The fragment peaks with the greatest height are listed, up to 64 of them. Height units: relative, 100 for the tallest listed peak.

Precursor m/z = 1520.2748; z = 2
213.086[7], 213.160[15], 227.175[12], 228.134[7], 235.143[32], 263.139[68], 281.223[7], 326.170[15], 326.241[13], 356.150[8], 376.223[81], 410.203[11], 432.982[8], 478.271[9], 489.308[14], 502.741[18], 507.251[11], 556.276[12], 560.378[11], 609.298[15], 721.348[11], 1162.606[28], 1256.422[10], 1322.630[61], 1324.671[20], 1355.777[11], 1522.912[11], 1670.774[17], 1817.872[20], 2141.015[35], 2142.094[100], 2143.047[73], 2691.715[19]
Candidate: YVLLVFYPLDFTFVC[Carbamidomethyl]PTELIAFSER - very likely
PTMs: carbamidomethylation on C15
Theoretical neutral mass: 3038.5504 Da
Bond coverage: 6 of 24
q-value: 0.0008
Neutral mass: 3038.535 Da
Residues the ladder does not order: Y1-V2, V5-V14, P16-I20, A21-R25
Fragment ions: 609.298 (y5+); 1162.606 (y10+); 1322.630 (y11+ +C[Carbamidomethyl]); 263.139 (b2+ +YV); 376.223 (b3+ +L); 489.308 (b4+ +L); 235.143 (a2+); 213.160 (VL internal); 227.175 (LL internal); 326.170 (PLD internal)

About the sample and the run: Source species: Schistosoma mansoni. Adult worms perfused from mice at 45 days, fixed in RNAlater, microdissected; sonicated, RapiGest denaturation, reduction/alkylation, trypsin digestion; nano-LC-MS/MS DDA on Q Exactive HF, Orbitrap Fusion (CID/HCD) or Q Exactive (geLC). Sample conditions: material: male posterior third (back end); time: adult, 45 days after mouse infection; sex: male. The peptides result from digestion with trypsin.